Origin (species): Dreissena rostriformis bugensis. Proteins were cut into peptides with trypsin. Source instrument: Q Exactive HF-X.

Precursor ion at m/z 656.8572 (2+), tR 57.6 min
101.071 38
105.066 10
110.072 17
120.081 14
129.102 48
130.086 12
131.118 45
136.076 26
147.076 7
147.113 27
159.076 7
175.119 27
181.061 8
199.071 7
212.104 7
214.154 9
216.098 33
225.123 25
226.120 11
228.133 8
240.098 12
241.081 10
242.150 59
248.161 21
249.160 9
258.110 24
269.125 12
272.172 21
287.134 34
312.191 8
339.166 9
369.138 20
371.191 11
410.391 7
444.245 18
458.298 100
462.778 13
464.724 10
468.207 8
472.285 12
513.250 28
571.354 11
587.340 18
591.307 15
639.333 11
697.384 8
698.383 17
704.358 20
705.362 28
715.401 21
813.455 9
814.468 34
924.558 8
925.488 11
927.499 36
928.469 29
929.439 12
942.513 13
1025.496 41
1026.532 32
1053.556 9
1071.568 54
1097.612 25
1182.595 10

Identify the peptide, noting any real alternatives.
SQAVNNQVSLPR [probable, 90%]

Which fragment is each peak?
101.071 [imm Q], 927.499 [y8], 287.134 [b3], 216.098 [b2], 175.119 [y1], 1097.612 [y10], 272.172 [y2], 472.285 [y4], 269.125 [b3-H2O], 571.354 [y5], 813.455 [y7], 199.071 [b2-NH3]